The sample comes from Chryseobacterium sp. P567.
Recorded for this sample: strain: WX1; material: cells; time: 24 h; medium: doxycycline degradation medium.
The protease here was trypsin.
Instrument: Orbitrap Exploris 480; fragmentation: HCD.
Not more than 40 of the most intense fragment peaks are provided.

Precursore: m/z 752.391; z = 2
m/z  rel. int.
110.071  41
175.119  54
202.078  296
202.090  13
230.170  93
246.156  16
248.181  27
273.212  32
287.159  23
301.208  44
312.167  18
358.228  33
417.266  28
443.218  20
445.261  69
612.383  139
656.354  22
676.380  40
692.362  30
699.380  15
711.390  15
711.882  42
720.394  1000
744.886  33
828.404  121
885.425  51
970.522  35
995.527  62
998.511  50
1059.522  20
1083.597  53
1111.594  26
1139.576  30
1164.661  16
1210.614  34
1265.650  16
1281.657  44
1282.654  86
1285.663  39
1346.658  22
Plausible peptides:
1. [TMT6plex]-AGSPNGDGIIM[Oxidation]AR	secure, 99%
Chemical formula: C59[13C]4H107N18[15N]O21S
Calculated monoisotopic mass: 1502.7714 Da
Share of listed intensity explained: 70%
Bond coverage: 10 of 12
Protein: TonB-dependent receptor (EU348_06015, A0A411DK81)
Measured neutral mass: 1502.767 Da
Assignments:
m/z 175.119: y1
m/z 246.156: y2
m/z 676.380: y6
m/z 1059.522: y10
m/z 301.208: b1
m/z 358.228: b2
m/z 445.261: b3
m/z 656.354: b5
m/z 828.404: b7
m/z 885.425: b8
m/z 998.511: b9
m/z 1111.594: b10
m/z 612.383: y6-CH4SO
m/z 995.527: y10-CH4SO
m/z 1139.576: y12-CH4SO
m/z 273.212: a1
m/z 417.266: a3
m/z 1083.597: a10
m/z 720.394: precursor-CH4SO++
m/z 230.170: whole tag